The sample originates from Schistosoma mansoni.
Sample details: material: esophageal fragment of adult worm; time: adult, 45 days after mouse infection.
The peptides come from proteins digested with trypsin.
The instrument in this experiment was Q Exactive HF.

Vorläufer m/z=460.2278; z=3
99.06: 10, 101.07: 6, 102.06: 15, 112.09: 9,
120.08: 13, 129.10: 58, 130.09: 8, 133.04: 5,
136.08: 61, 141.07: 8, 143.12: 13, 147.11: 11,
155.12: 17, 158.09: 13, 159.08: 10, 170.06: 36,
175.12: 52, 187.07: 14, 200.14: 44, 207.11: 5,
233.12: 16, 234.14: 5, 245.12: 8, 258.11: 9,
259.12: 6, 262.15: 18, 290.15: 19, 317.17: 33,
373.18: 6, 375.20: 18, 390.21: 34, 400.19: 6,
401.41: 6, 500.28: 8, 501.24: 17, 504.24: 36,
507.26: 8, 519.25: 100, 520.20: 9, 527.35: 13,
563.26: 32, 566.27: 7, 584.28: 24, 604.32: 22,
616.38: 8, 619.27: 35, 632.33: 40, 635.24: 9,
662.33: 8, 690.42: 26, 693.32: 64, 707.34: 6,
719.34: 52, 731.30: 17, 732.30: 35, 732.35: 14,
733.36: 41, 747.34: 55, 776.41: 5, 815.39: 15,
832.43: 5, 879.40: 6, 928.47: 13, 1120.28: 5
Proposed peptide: DQRPSYLEQSR
ID confidence: 0.99
Other contenders: none
Modified residues: none
Molecular formula: C57H91N19O21
Monoisotopic mass: 1377.6637 Da
Precursor error: -1.5 ppm
Matched intensity: 39%
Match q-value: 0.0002
Neutral mass: 1377.662 Da
Peak identities:
99.06: 10 [n/a], 101.07: 6 [Q immonium], 102.06: 15 [E immonium], 112.09: 9 [R-NH3 immonium],
120.08: 13 [n/a], 129.10: 58 [n/a], 130.09: 8 [n/a], 133.04: 5 [n/a],
136.08: 61 [Y immonium], 141.07: 8 [n/a], 143.12: 13 [n/a], 147.11: 11 [n/a],
155.12: 17 [n/a], 158.09: 13 [y1-NH3], 159.08: 10 [n/a], 170.06: 36 [n/a],
175.12: 52 [y1], 187.07: 14 [n/a], 200.14: 44 [n/a], 207.11: 5 [n/a],
233.12: 16 [n/a], 234.14: 5 [n/a], 245.12: 8 [y2-NH3], 258.11: 9 [n/a],
259.12: 6 [n/a], 262.15: 18 [y2], 290.15: 19 [n/a], 317.17: 33 [n/a],
373.18: 6 [y3-NH3], 375.20: 18 [n/a], 390.21: 34 [y3], 400.19: 6 [b3],
401.41: 6 [n/a], 500.28: 8 [n/a], 501.24: 17 [y4-H2O], 504.24: 36 [n/a],
507.26: 8 [n/a], 519.25: 100 [y4], 520.20: 9 [n/a], 527.35: 13 [n/a],
563.26: 32 [n/a], 566.27: 7 [b5-H2O], 584.28: 24 [b5], 604.32: 22 [n/a],
616.38: 8 [n/a], 619.27: 35 [n/a], 632.33: 40 [y5], 635.24: 9 [n/a],
662.33: 8 [n/a], 690.42: 26 [n/a], 693.32: 64 [n/a], 707.34: 6 [n/a],
719.34: 52 [a6], 731.30: 17 [n/a], 732.30: 35 [n/a], 732.35: 14 [n/a],
733.36: 41 [n/a], 747.34: 55 [b6], 776.41: 5 [n/a], 815.39: 15 [n/a],
832.43: 5 [n/a], 879.40: 6 [n/a], 928.47: 13 [n/a], 1120.28: 5 [n/a]